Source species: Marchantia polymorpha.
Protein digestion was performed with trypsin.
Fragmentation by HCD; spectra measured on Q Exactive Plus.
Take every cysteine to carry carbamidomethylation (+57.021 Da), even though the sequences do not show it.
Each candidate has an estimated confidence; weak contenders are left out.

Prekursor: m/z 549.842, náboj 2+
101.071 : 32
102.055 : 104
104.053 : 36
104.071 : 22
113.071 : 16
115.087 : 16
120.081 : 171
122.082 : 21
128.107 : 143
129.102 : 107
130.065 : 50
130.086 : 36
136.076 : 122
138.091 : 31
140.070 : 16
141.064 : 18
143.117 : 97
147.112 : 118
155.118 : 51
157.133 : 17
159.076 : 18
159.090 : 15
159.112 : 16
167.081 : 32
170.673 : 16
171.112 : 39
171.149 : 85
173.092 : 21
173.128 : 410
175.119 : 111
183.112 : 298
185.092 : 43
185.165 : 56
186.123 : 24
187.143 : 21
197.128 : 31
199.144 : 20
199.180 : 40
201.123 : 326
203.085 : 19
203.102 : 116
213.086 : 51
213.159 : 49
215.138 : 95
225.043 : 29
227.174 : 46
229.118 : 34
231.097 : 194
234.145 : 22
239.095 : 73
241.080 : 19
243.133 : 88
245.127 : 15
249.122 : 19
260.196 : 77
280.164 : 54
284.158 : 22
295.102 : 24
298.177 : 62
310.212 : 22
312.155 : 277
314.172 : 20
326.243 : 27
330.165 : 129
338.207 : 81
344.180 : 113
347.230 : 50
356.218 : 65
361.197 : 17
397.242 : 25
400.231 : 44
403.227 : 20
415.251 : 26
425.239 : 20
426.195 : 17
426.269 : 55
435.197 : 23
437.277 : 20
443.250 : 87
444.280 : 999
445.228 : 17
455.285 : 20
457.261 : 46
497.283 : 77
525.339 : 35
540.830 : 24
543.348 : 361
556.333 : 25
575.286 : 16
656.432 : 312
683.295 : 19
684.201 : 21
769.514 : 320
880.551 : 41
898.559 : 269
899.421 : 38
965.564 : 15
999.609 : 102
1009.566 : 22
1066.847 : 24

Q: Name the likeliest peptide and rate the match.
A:
1. VTELIVPSLK, probability 99%

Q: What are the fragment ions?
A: 444.280 is y4, 173.128 is a2, 543.348 is y5, 201.123 is b2, 769.514 is y7, 656.432 is y6, 183.112 is b2-H2O, 312.155 is b3-H2O, 898.559 is y8, 231.097 is internal TE, 330.165 is b3, 147.112 is y1, 203.102 is internal TE-CO, 344.180 is internal TEL, 129.102 is y1-H2O, 102.055 is E immonium, 999.609 is y9, 215.138 is internal EL-CO, 243.133 is internal EL, 443.250 is b4, 338.207 is internal ELI-H2O, 260.196 is y2, 356.218 is internal ELI, 298.177 is internal PSL, 185.165 is internal IV-CO, 426.269 is y4-H2O, 280.164 is internal PSL-H2O, 213.086 is internal TE-H2O, 347.230 is y3, 213.159 is internal IV, 457.261 is internal TELI, 227.174 is internal LI, 185.092 is internal PS, 880.551 is y8-H2O, 199.180 is internal LI-CO, 130.086 is y1-NH3, 525.339 is y5-H2O, 167.081 is internal PS-H2O, 197.128 is internal VP, 326.243 is internal LIV, 415.251 is a4, 397.242 is internal IVPS, 556.333 is b5, 284.158 is internal VPS, 310.212 is internal IVP, 425.239 is b4-H2O, 455.285 is internal ELIV

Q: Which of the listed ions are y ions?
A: y1, y2, y3, y4, y5, y6, y7, y8 and y9.